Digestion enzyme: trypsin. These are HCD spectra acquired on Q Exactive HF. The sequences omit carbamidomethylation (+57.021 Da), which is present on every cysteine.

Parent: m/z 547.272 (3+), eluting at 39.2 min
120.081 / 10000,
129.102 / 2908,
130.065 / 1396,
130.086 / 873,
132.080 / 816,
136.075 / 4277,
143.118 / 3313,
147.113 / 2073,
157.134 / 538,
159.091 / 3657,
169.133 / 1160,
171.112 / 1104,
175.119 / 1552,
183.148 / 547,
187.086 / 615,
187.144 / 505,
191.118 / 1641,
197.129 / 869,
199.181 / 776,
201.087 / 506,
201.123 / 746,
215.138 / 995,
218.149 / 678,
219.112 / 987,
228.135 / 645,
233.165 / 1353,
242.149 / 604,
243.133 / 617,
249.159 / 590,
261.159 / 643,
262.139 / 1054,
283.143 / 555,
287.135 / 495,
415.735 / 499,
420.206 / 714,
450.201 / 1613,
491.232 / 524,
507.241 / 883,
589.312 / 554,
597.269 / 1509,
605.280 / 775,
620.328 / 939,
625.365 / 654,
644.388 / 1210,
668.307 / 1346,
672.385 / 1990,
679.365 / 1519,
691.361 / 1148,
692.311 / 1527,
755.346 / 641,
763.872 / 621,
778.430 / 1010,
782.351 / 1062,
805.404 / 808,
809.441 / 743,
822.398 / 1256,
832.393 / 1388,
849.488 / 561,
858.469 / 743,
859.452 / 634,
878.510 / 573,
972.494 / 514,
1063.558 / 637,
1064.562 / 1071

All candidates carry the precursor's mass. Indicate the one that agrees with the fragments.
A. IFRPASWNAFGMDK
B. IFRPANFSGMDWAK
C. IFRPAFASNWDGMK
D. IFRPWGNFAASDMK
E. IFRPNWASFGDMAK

Answer: A

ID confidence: near certain
Assignments:
147.113 → y1
262.139 → y2
450.201 → y4
597.269 → y5
668.307 → y6
782.351 → y7
763.872 → y13^2+
261.159 → b2
672.385 → b6
858.469 → b7
972.494 → b8
129.102 → y1-H2O
130.086 → y1-NH3
755.346 → y13-NH3^2+
233.165 → a2
644.388 → a6
120.081 → F immonium
159.091 → W immonium